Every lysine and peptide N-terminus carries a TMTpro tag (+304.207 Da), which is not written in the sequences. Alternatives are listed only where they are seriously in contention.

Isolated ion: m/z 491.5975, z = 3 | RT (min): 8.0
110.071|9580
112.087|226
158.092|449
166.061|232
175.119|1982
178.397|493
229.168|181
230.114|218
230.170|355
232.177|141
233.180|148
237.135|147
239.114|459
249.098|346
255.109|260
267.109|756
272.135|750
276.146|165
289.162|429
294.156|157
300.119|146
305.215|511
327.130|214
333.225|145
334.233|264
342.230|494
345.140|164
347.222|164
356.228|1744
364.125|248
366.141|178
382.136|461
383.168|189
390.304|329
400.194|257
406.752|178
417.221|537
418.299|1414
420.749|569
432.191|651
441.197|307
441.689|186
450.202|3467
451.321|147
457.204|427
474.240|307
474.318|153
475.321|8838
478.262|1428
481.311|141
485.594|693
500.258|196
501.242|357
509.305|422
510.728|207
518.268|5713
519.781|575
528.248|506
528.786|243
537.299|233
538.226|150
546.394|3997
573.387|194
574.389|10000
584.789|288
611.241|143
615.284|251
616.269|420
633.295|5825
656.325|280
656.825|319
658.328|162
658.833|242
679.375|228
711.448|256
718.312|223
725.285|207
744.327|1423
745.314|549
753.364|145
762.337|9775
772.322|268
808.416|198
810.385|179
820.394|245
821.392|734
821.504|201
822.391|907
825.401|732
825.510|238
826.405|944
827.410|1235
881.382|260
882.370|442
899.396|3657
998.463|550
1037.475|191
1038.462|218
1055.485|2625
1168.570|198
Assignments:
* 175.12 = y1 +R
* 289.16 = y2 +N
* 417.22 = y3 +Q
* 518.27 = y4 +T
* 633.30 = y5 +D
* 762.34 = y6 +E
* 899.40 = y7 +H
* 450.20 = y7^2
* 998.46 = y8 +V
* 1055.49 = y9 +G
* 528.25 = y9^2
* 418.30 = b1 +L
* 475.32 = b2 +G
* 574.39 = b3 +V
* 711.45 = b4 +H
* 356.23 = b4^2
* 420.75 = b5^2 +E
* 478.26 = b6^2 +D
* 528.79 = b7^2 +T
* 158.09 = y1-NH3
* 272.14 = y2-NH3
* 400.19 = y3-NH3
* 500.26 = y4-H2O
* 501.24 = y4-NH3
* 615.28 = y5-H2O
* 616.27 = y5-NH3
* 744.33 = y6-H2O
* 745.31 = y6-NH3
* 881.38 = y7-H2O
* 882.37 = y7-NH3
* 441.20 = y7-H2O^2
* 441.69 = y7-NH3^2
* 1037.48 = y9-H2O
* 1038.46 = y9-NH3
* 347.22 = b4-H2O^2
* 519.78 = b7-H2O^2
* 390.30 = a1
* 546.39 = a3
* 485.59 = p-H2O^3
* 230.11 = TQ internal
* 237.14 = VH internal
* 239.11 = HE-CO internal
* 249.10 = HE-H2O internal
* 267.11 = HE internal
* 294.16 = GVH internal
* 327.13 = DTQ-H2O internal
* 345.14 = DTQ internal
* 364.13 = HED-H2O internal
* 382.14 = HED internal
* 110.07 = Imm-H
* 112.09 = Imm-R-NH3
* 305.22 = cleaved tag
Proposed peptide: LGVHEDTQNR
ID confidence: 99%
PTMs: only the fixed ones
Calculated mass: 1471.7704 Da
Observed mass: 1471.771 Da
Stretches of unproven order: none

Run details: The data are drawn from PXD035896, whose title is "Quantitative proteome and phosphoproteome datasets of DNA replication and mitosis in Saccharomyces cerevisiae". This sample is of Saccharomyces cerevisiae origin. The sample: strain: W303; material: cells; genotype: wild type; medium: YEPD (yeast extract, peptone, glucose); method: TMT isobaric labelling. Proteolysis: trypsin. Fragmentation was carried out by HCD.